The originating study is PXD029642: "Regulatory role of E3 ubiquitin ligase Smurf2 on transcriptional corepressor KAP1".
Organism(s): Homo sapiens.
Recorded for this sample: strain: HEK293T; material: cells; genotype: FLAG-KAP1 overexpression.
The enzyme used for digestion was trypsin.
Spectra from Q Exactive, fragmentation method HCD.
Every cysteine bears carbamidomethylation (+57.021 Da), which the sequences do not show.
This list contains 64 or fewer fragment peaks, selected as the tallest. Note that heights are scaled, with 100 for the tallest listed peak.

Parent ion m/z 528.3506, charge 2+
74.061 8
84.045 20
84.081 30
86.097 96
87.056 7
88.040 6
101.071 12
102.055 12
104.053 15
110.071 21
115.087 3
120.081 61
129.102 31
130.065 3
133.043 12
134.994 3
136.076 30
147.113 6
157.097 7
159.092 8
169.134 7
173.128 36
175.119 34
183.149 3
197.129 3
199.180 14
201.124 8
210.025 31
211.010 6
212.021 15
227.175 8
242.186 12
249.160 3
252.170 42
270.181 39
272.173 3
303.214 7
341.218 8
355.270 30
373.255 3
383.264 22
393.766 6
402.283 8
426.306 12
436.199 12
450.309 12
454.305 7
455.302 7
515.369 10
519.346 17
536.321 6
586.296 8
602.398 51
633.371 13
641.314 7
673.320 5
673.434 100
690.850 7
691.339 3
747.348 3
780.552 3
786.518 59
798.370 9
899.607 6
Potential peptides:
1. K[Formyl]LLASLVKR [90%]
Mods: formylation on K1; Elemental formula: C48H90N14O12; Calculated monoisotopic mass: 1054.6863 Da; Share of listed intensity explained: 64%; Bond coverage: 8 of 8; Protein match: Transcription intermediary factor 1-beta (TRIM28, Q13263); Precursor neutral mass: 1054.687 Da; Residues whose order the peaks leave open: none
What each peak is: {"y1": 175.119, "y2": 303.214, "y3": 402.283, "y4": 515.369, "y5": 602.398, "y6": 673.434, "y7": 786.518, "y7^2": 393.766, "y8": 899.607, "y8^2": 450.309, "b2": 270.181, "b3": 383.264, "b4": 454.305, "b2-H2O": 252.170, "a1": 129.102, "a2": 242.186, "a3": 355.270, "a4": 426.306, "p-H2O^2": 519.346, "SL-CO internal": 173.128, "LL-CO internal": 199.180, "SL internal": 201.124, "LL internal": 227.175, "imm K-NH3": 84.081, "imm L/I": 86.097}